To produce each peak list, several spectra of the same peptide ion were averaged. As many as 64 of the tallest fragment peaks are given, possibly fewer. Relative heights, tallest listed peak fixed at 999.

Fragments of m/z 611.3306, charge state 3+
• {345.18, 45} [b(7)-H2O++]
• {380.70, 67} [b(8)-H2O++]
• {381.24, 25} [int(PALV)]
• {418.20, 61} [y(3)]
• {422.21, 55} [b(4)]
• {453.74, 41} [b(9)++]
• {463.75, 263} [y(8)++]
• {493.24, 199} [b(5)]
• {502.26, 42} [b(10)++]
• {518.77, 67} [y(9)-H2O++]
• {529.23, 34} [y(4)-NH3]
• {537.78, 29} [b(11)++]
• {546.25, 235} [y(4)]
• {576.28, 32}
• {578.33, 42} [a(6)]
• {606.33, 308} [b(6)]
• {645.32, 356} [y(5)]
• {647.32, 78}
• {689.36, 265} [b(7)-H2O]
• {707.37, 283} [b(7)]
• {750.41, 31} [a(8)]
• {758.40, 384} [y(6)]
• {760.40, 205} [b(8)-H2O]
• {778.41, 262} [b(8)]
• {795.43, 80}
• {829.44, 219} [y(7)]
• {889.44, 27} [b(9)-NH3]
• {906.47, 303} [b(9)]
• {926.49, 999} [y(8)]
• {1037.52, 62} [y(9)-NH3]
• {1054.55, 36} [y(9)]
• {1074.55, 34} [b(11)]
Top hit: VHNAALTAQPALVQNER
Match confidence: 99%
Runners-up: none
Modified residues: none
Chemical formula: C78H130N26O25
Monoisotopic mass: 1830.9700 Da
Residues the ladder does not order: V1-A4, N15-R17

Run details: Material from Zea mays was analysed. Ion dissociation was performed by CID.